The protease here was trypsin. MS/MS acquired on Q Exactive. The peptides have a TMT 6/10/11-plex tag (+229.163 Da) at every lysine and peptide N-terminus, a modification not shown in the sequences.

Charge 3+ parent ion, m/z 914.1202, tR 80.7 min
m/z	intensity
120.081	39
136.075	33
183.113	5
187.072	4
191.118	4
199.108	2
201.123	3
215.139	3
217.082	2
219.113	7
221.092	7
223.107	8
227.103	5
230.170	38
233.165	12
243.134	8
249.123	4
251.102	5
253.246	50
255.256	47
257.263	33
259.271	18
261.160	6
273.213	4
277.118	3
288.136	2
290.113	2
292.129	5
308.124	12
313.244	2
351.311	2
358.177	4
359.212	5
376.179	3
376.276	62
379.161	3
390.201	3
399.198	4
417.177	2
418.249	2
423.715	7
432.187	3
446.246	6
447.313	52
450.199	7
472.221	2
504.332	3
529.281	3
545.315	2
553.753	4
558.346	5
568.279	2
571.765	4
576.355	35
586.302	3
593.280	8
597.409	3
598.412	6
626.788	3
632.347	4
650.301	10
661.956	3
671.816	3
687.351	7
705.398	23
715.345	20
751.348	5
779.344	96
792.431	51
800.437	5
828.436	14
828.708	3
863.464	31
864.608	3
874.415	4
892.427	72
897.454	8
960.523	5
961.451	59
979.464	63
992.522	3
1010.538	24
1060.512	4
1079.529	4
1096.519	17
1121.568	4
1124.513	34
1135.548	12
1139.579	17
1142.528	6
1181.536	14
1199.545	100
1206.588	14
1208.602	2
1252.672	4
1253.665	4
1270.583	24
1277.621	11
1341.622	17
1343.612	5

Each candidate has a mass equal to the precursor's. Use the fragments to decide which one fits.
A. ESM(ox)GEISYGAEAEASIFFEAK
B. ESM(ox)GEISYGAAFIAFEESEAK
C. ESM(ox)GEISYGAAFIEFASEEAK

Best fit: C

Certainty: secure
Fragment ions: {"imm(F)": 120.081, "imm(Y)": 136.075, "internal IS-H2O": 183.113, "internal GE": 187.072, "internal AF-CO": 191.118, "internal IS": 201.123, "internal EI-CO": 215.139, "internal SE": 217.082, "internal AF": 219.113, "internal YG": 221.092, "internal SY-CO": 223.107, "cleaved tag": 230.170, "internal FI-CO": 233.165, "internal EI": 243.134, "internal EF-CO": 249.123, "internal SY": 251.102, "internal FI": 261.160, "internal EF": 277.118, "internal SYG-H2O": 290.113, "internal YGA": 292.129, "internal SYG": 308.124, "b1+": 359.212, "y1+": 376.276, "internal SYGA": 379.161, "internal FIE": 390.201, "a2+": 418.249, "b2+": 446.246, "y2+": 447.313, "b3-CH4SO+": 529.281, "y3-H2O+": 558.346, "y3+": 576.355, "b4-CH4SO+": 586.302, "b3+": 593.280, "b4+": 650.301, "y4+": 705.398, "b5-CH4SO+": 715.345, "a5+": 751.348, "b5+": 779.344, "y5+": 792.431, "b6-CH4SO+": 828.436, "y6+": 863.464, "b6-H2O+": 874.415, "b6+": 892.427, "b7-H2O+": 961.451, "b7+": 979.464, "y7-H2O+": 992.522, "y7+": 1010.538, "y8-H2O+": 1121.568, "b8-H2O+": 1124.513, "b9-CH4SO+": 1135.548, "y8+": 1139.579, "b8+": 1142.528, "b9-H2O+": 1181.536, "b9+": 1199.545, "b10-CH4SO+": 1206.588, "y9+": 1252.672, "y9+ 13C": 1253.665, "b10+": 1270.583, "b11-CH4SO+": 1277.621, "b11+": 1341.622}